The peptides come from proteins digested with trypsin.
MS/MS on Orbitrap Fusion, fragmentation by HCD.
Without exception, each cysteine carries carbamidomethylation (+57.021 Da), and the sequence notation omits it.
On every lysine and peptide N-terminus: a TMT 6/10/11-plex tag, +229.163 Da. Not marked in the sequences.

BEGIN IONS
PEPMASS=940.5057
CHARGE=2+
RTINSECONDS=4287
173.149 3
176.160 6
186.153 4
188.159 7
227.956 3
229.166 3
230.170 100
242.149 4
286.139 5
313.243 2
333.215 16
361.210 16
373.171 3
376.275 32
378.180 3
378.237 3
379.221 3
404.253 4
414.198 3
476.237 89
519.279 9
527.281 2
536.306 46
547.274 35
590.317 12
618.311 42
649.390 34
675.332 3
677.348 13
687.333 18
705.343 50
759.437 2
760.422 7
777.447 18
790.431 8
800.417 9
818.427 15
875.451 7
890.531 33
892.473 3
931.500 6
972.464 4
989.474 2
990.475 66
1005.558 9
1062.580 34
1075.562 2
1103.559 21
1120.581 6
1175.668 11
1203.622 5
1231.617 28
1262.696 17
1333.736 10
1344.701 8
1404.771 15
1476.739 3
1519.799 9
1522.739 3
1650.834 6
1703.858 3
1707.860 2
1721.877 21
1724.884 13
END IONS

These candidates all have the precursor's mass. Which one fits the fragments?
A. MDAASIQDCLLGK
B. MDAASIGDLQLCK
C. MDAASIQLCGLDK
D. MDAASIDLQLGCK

Answer: B, MDAASIGDLQLCK. b and y ions with a match: 13 for A, 23 for B, 13 for C and 15 for D.

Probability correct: 99%
Marked peaks: 376.275 -> y1, 536.306 -> y2, 649.390 -> y3, 777.447 -> y4, 890.531 -> y5, 1005.558 -> y6, 1062.580 -> y7, 1175.668 -> y8, 1262.696 -> y9, 1333.736 -> y10, 1404.771 -> y11, 1519.799 -> y12, 361.210 -> b1, 476.237 -> b2, 547.274 -> b3, 618.311 -> b4, 705.343 -> b5, 818.427 -> b6, 875.451 -> b7, 990.475 -> b8, 1103.559 -> b9, 1231.617 -> b10, 1344.701 -> b11, 759.437 -> y4-H2O, 760.422 -> y4-NH3, 687.333 -> b5-H2O, 800.417 -> b6-H2O, 972.464 -> b8-H2O, 333.215 -> a1, 519.279 -> a3, 590.317 -> a4, 677.348 -> a5, 790.431 -> a6, 1075.562 -> a9, 1203.622 -> a10, 931.500 -> precursor-H2O++, 242.149 -> int LQ, 286.139 -> int IGD, 373.171 -> int SIGD, 414.198 -> int GDLQ, 230.170 -> intact tag